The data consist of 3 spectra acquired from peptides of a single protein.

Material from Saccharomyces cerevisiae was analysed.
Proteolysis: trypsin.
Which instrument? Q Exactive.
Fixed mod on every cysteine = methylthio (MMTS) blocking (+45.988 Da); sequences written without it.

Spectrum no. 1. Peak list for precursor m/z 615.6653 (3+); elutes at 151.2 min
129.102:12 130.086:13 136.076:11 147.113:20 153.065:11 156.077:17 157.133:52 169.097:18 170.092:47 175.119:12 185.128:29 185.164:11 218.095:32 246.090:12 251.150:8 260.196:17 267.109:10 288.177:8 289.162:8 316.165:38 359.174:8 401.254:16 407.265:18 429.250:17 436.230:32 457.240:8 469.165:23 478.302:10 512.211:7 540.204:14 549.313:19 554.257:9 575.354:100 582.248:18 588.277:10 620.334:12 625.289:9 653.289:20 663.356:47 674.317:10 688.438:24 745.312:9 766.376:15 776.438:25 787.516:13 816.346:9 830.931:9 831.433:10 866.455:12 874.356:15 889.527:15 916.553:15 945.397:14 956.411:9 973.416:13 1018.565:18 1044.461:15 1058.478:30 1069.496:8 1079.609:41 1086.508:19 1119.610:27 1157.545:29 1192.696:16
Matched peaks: y1 +K 147.113; y2 +I 260.196; y3 +F 407.265; y4 +A 478.302; y5 +P 575.354; y6 +L 688.438; y8 +EV 916.553; y9 +Y 1079.609; y10 +L 1192.696; y14++ 830.931; y15++ +A 866.455; b2 +LA 185.128; b6 653.289; b7 +L 766.376; b9 +YE 1058.478; b10 +V 1157.545; y1-H2O 129.102; y1-NH3 130.086; a2 157.133; a6 625.289; int. PA 169.097; int. HL 251.150; int. EH 267.109; int. PAF 316.165; int. LPAF 429.250; int. DSEH 469.165; imm. Y 136.076; y14++ iso1 831.433
Peptide: LADSEHLYEVLPAFIK
Conf.: 99%
Alternatives: nothing close

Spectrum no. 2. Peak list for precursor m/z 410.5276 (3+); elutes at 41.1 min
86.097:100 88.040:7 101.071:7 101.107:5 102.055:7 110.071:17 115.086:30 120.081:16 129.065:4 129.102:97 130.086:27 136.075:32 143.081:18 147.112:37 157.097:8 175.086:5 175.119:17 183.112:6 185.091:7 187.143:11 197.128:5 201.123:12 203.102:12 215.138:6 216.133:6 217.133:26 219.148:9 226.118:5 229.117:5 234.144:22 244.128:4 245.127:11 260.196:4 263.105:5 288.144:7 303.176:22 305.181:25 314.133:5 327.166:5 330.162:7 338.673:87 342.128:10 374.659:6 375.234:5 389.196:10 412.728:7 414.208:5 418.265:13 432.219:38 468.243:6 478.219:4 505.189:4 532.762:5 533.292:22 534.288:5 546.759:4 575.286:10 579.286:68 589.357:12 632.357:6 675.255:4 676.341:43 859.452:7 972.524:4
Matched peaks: y1 +K 147.112; y2 +S 234.144; y3 +A 305.181; y4 +L 418.265; y5 +D 533.292; y7++ +YK 412.728; y1-H2O 129.102; y1-NH3 130.086; y2-H2O 216.133; y4-NH3++ 201.123; y8-H2O++ 468.243; y9-H2O++ 532.762; b3-CH4SO 342.128; b4-CH4SO 505.189; precursor-CH4SO+++ 389.196; imm. L/I 86.097; imm. D 88.040; imm. K 101.107; imm. E 102.055; imm. Y 136.075
Peptide: M[Oxidation]EEYKDLASK
Conf.: 99%
Alternatives: nothing close

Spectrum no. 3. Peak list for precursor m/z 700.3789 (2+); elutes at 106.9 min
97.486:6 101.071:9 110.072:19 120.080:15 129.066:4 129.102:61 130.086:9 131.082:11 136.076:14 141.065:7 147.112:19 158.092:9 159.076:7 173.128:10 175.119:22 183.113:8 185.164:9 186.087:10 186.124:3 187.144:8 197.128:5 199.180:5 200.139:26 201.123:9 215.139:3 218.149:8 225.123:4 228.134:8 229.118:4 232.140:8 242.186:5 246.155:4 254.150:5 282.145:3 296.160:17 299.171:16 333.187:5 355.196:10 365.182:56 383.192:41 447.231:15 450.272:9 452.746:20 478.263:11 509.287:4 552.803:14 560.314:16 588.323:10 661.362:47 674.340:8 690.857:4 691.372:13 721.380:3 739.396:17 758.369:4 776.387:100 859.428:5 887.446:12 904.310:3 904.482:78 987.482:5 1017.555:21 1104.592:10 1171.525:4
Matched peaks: y1 +R 175.119; y2 +A 246.155; y3 +S 333.187; y4 +N 447.231; y5 +L 560.314; y6 +T 661.362; y7 +D 776.387; y8 +K 904.482; y8++ 452.746; y9++ +L 509.287; y10 +S 1104.592; y10++ 552.803; y11++ +A 588.323; b2 +[Gln->pyro-Glu]-QI 225.123; b3 +A 296.160; b4 +S 383.192; b7 +LKD 739.396; y1-NH3 158.092; b4-H2O 365.182; b5-H2O 478.263; b7-H2O 721.380; a2 197.128; a4 355.196; precursor-H2O++ 691.372; int. AS-CO 131.082; int. AS-H2O 141.065; int. AS 159.076; int. SL-CO 173.128; int. SL-H2O 183.113; int. TL-CO 187.144; int. LN-CO 200.139; int. SL 201.123; int. TL 215.139; int. LN 228.134; int. LK 242.186; imm. Q 101.071
Peptide: [Gln->pyro-Glu]-QIASLKDTLNSAR
Conf.: 99%
Alternatives: nothing close

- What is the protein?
  UBA domain-containing protein RUP1 (RUP1, Q12242).

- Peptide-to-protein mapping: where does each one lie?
  LADSEHLYEVLPAFIK (274-289), QIASLKDTLNSAR (484-496), MEEYKDLASK (500-509).

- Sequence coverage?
  39 of 671 amino acid residues (6%).